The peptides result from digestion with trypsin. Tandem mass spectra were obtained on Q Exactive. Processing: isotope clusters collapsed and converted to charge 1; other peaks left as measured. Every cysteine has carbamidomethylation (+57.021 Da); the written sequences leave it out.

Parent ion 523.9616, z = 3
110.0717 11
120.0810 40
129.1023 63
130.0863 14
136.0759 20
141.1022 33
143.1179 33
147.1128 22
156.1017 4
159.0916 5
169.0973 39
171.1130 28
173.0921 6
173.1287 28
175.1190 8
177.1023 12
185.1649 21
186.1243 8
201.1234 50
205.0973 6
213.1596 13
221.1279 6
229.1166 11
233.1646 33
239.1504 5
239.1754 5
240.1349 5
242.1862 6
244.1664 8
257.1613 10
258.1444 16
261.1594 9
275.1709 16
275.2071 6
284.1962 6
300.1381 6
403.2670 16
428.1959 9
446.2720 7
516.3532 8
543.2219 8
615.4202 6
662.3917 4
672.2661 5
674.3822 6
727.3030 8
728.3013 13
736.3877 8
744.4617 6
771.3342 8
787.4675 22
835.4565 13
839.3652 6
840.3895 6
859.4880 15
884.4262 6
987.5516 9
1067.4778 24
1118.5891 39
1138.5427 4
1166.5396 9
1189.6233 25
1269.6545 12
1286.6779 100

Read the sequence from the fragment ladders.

Precursor neutral mass is 1568.863 Da (m/z 523.9616, charge state 3+).

Take water plus a proton (19.018) as the start and read the y series from the C-terminus:
y1 147.1128: +128.0950 = K
y2 275.1709: +128.0581 = Q
y3 403.2670: +128.0961 = K
y4 516.3532: +113.0862 = L/I
y5 615.4202: +99.0670 = V
y6 744.4617: +129.0415 = E
y7 859.4880: +115.0263 = D
y8 987.5516: +128.0636 = Q
y9 1118.5891: +131.0375 = M
y10 1189.6233: +71.0342 = A
y11 1286.6779: +97.0546 = P
Final y -> MH+: 283.19 = an unresolved gap

b-ion ladder, read starting at the N-terminus, from a single proton (1.007):
b2 171.1130: +170.1057 = possibly A + V, or G + L/I
b3 284.1962: +113.0832 = L/I

Reading, N- to C-terminus: <170.1057>LPAMQDEVLKQK (unresolved stretches are given as masses). Each L may be isoleucine.

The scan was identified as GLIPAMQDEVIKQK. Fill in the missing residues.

170.1057: GL, 170.106 by calculation
Its calculated mass is 1568.860 Da, and the precursor gives 1568.863.

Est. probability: 99%
Peak annotations: y1-H2O+ at 129.10; y1-NH3+ at 130.09; a2+ at 143.12; y1+ at 147.11; b2+ at 171.11; y2-H2O+ at 257.16; y2-NH3+ at 258.14; y2+ at 275.17; b3+ at 284.20; int PAM at 300.14; y3+ at 403.27; int PAMQ at 428.20; y4+ at 516.35; int PAMQD at 543.22; y5+ at 615.42; int PAMQDE at 672.27; y6+ at 744.46; y7+ at 859.49; y8+ at 987.55; y9+ at 1118.59; y10+ at 1189.62; y11-NH3+ at 1269.65; y11+ at 1286.68